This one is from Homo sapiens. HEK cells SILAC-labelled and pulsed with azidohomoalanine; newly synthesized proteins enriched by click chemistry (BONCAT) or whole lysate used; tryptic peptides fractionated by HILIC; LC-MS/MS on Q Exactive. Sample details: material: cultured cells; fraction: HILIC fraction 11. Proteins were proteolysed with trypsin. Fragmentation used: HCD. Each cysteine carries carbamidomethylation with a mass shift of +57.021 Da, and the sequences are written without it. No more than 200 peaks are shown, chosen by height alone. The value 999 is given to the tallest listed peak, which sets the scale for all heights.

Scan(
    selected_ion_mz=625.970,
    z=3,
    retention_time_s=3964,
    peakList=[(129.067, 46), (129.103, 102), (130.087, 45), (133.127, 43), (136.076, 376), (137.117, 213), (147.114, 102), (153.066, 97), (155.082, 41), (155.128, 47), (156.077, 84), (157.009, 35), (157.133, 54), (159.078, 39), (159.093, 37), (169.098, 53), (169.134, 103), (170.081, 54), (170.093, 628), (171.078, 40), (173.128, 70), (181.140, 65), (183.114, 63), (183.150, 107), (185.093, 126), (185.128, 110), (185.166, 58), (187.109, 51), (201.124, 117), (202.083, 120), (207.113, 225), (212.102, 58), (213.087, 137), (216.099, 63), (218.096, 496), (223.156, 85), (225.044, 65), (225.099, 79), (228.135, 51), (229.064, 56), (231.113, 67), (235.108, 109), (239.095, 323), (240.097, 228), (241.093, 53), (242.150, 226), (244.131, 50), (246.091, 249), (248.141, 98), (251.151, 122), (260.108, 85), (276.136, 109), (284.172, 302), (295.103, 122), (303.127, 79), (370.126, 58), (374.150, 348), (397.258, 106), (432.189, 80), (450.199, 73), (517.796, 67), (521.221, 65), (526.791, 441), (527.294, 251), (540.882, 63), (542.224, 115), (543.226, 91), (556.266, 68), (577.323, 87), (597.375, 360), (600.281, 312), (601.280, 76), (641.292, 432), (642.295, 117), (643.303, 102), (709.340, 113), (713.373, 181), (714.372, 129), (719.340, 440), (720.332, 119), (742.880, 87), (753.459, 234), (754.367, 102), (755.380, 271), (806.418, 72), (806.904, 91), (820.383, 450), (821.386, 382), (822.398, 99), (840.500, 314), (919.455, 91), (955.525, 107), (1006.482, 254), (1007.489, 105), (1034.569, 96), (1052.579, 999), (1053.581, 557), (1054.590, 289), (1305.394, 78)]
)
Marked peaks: 147.114 [y1], 284.172 [y2], 397.258 [y3], 597.375 [y5], 753.459 [y7], 840.500 [y8], 955.525 [y9], 1052.579 [y10], 526.791 [y10++], 577.323 [y11++], 246.091 [b2], 374.150 [b3], 521.221 [b4], 129.103 [y1-H2O], 130.087 [y1-NH3], 1034.569 [y10-H2O], 742.880 [y14-H2O++], 806.904 [y15-H2O++], 229.064 [b2-NH3], 218.096 [a2], 244.131 [int. SGV], 527.294 [y10++ iso1], 1053.581 [y10 iso1], 1054.590 [y10 iso2]
Plausible peptides:
* NMQFSN(deam)TPDSGVSLLHK, probability 0.95
Bond coverage: 12 of 16